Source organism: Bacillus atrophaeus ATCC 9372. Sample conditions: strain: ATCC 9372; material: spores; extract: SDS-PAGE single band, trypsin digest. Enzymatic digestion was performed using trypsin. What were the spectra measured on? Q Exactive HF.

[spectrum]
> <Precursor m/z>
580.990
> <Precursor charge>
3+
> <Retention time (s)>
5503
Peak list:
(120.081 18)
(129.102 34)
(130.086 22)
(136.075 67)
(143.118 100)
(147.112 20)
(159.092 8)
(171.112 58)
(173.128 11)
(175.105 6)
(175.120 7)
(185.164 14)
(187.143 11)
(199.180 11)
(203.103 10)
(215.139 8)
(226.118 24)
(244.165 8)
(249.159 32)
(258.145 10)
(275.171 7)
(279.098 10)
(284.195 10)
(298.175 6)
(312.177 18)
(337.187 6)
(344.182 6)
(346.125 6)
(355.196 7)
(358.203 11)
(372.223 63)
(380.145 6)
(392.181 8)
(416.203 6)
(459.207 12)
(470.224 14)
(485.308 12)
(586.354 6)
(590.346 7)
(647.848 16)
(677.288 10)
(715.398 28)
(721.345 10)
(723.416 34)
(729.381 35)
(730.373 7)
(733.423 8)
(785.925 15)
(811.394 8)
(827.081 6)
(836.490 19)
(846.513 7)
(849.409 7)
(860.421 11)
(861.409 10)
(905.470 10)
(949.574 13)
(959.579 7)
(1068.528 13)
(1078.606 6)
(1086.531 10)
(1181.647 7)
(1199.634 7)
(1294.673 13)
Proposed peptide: AVLYDTELLHTLPQK
Confidence: 0.99
Intensity explained: 65% | Bonds covered: 13 of 14 | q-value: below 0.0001 | Species: Bacillus atrophaeus | Measured neutral mass: 1739.948 Da | Residues whose order the peaks leave open: A1-V2
Peak assignments: 129.102: y1-18 | 130.086: y1-17 | 136.075: imm(Y) | 143.118: a2 | 147.112: y1 | 171.112: b2 | 187.143: int TL-28 | 215.139: int TL | 226.118: int PQ | 258.145: y2-17 | 275.171: y2 | 279.098: int YD | 284.195: b3 | 344.182: int TEL | 346.125: int DTE | 355.196: y3-17 | 372.223: y3 | 380.145: int YDT | 392.181: int LYD | 459.207: int DTEL | 485.308: y4 | 586.354: y5 | 590.346: y10^2 | 647.848: y11^2 | 723.416: y6 | 729.381: y12^2 | 785.925: y13^2 | 836.490: y7 | 905.470: b8 | 949.574: y8 | 1078.606: y9